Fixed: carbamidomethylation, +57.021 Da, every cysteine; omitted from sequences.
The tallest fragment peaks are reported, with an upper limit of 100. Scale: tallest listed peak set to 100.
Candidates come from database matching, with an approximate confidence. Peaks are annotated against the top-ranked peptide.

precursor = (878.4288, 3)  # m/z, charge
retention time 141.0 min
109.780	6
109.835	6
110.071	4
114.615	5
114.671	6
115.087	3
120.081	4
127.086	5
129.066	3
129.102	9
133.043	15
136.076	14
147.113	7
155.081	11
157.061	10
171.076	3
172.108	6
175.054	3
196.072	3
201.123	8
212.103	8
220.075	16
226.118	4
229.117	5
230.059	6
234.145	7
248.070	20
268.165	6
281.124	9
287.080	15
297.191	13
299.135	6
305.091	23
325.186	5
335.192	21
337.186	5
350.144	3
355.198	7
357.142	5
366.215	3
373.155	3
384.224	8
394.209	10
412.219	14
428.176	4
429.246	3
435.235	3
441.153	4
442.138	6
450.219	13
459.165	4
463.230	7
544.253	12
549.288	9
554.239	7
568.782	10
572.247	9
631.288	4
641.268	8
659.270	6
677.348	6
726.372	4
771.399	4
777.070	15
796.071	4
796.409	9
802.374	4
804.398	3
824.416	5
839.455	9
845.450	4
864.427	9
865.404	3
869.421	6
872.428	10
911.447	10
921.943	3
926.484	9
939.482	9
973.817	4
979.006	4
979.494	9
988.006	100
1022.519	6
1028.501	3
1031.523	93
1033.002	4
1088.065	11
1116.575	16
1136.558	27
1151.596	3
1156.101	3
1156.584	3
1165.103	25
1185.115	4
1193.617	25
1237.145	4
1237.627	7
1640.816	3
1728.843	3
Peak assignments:
y1	147.113
y2	234.145
y3	335.192
y4	450.219
y5	549.288
y6	677.348
y7	824.416
y8	911.447
y10	1136.558
y10^2	568.782
y15^2	845.450
y17^2	939.482
y18^2	988.006
y19^2	1031.523
y20^2	1088.065
y21^2	1116.575
y22^2	1165.103
y22^3	777.070
y23^2	1193.617
b2	248.070
b3	305.091
b5	459.165
b6	572.247
y1-H2O	129.102
y18-H2O^2	979.006
y18-NH3^2	979.494
y19-H2O^2	1022.519
y22-H2O^2	1156.101
y22-NH3^2	1156.584
b2-H2O	230.059
b3-H2O	287.080
b5-H2O	441.153
b6-H2O	554.239
b7-H2O	641.268
a1	133.043
a2	220.075
a6	544.253
prec-H2O^3	872.428
internal GP-CO	127.086
internal GP	155.081
internal LS	201.123
internal GPG	212.103
internal PQ	226.118
internal PGL	268.165
internal SGPG	299.135
internal NLP	325.186
internal PGLS	355.198
internal SPGM	373.155
imm. F	120.081
Likeliest peptide: CSGPGLSPGMVRANLPQSFQVDTSK
Estimated confidence: 99%
PTMs: only the fixed ones; Error: -3.5 ppm; Explained intensity: 70%; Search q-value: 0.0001; Organism: Homo sapiens; Neutral mass: 2632.265 Da; Order not shown by the fragments: C1-S2, G9-M10, V11-L15, P16-Q17

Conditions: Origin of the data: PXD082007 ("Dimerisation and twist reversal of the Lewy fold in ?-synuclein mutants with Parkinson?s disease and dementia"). Taxonomy: Homo sapiens. The sample: material: brain; extract: sarkosyl-insoluble fraction; method: label-free LC-MS/MS, Q Exactive Plus. The proteins had been digested by trypsin. Fragmentation method: HCD.